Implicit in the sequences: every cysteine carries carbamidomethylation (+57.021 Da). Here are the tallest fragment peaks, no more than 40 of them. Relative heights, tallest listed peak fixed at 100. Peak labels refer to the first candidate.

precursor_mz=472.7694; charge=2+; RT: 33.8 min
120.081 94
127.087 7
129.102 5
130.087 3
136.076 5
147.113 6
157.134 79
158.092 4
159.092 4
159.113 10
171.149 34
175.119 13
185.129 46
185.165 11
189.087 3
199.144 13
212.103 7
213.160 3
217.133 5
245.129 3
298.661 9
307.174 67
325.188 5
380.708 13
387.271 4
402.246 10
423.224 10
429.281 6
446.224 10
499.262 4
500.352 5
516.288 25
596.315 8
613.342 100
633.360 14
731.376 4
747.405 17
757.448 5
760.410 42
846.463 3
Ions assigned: 175.119 y(1) +R | 402.246 y(4) +GGL | 516.288 y(5) +N | 613.342 y(6) +P | 307.174 y(6)^2 | 760.410 y(7) +F | 380.708 y(7)^2 | 185.129 b(2) +AI | 158.092 y(1)-17 | 499.262 y(5)-17 | 596.315 y(6)-17 | 298.661 y(6)-17^2 | 157.134 a(2) | 212.103 internal PN | 217.133 internal FP-28 | 245.129 internal FP | 120.081 imm. F
Matches:
#1 AIFPNGGLR, probability 99%
Modifications: none | Chemical formula: C43H69N13O11 | Calculated mass: 943.5240 Da | Precursor mass error: +0.3 ppm | Cleavages seen: 5 of 8 | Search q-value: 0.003 | Measured neutral mass: 943.524 Da | Order not fixed by the main ion series: A1-I2, G6-L8

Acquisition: Proteins were subjected to digestion with trypsin. The peptide ions were fragmented by HCD; the mass spectrometer was Q Exactive HF.